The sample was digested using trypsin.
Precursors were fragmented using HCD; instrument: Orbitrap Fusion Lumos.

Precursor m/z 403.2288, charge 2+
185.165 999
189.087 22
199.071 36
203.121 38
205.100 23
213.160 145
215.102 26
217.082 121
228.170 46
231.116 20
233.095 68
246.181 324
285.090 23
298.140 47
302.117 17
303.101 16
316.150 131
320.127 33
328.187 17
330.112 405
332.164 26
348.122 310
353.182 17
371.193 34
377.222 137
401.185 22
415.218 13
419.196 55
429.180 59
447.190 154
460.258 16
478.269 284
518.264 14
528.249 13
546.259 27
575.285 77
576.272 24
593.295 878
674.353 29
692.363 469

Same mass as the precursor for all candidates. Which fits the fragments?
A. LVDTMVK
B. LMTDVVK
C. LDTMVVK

A = LVDTMVK. Series b and y, matched ions: 7 for A, 2 for B and 2 for C.

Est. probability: 0.99
Labelled peaks:
185.165	a2
189.087	int. DT-CO
199.071	int. DT-H2O
203.121	int. MV-CO
205.100	int. TM-CO
213.160	b2
215.102	int. VD
217.082	int. DT
228.170	y2-H2O
231.116	int. MV
233.095	int. TM
246.181	y2
298.140	int. VDT-H2O
316.150	int. VDT
328.187	b3
330.112	int. DTM-H2O
332.164	int. TMV
348.122	int. DTM
377.222	y3
447.190	int. VDTM
460.258	y4-H2O
478.269	y4
575.285	y5-H2O
576.272	y5-NH3
593.295	y5
674.353	y6-H2O
692.363	y6